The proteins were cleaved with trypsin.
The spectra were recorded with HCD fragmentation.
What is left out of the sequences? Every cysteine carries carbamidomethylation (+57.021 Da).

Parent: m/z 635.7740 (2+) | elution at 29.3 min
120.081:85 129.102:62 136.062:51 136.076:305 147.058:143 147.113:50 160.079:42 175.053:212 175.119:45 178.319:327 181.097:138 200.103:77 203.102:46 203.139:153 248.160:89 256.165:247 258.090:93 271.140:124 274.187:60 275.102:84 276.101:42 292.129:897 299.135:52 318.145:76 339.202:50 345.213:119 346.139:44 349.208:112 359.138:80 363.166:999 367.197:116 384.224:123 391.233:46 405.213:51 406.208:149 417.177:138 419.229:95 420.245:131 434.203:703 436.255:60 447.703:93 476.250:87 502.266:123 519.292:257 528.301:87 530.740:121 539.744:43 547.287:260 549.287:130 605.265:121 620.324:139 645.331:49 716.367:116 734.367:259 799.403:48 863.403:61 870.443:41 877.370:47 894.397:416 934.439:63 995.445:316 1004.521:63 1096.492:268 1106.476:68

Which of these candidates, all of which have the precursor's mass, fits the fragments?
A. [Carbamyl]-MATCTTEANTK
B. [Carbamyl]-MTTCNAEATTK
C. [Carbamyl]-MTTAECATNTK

B, [Carbamyl]-MTTCNAEATTK.

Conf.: fairly confident, 90%
Fragment matches: 147.113 (y(1)), 248.160 (y(2)), 349.208 (y(3)), 420.245 (y(4)), 549.287 (y(5)), 620.324 (y(6)), 734.367 (y(7)), 894.397 (y(8)), 447.703 (y(8)++), 995.445 (y(9)), 1096.492 (y(10)), 175.053 (b(1)), 276.101 (b(2)), 129.102 (y(1)-H2O), 877.370 (y(8)-NH3), 539.744 (y(10)-H2O++), 258.090 (b(2)-H2O), 359.138 (b(3)-H2O), 147.058 (a(1))